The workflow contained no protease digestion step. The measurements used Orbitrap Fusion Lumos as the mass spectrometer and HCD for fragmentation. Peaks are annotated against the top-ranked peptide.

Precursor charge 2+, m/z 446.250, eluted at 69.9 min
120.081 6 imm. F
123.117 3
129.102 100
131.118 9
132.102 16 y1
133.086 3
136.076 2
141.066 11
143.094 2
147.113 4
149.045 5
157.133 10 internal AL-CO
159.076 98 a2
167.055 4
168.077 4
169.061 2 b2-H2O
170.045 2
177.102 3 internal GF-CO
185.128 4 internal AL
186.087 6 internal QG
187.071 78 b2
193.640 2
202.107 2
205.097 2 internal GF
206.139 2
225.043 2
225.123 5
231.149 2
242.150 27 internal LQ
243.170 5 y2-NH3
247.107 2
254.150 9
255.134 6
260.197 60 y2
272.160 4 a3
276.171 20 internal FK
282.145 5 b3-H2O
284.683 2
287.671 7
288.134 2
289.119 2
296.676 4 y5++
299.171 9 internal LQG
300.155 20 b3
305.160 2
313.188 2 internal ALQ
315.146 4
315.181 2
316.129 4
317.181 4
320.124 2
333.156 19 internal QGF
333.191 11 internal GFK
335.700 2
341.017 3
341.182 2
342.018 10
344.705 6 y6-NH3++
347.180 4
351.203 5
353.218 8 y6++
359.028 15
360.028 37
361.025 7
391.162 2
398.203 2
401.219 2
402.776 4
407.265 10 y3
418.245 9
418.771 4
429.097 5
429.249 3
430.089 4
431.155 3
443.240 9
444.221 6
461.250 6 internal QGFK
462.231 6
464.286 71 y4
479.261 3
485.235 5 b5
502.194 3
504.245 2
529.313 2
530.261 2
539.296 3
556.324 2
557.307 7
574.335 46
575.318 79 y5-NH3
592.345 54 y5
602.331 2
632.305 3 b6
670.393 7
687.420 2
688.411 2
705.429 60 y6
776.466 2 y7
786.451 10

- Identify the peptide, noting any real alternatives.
  DALQGFKI
Estimated confidence: 99%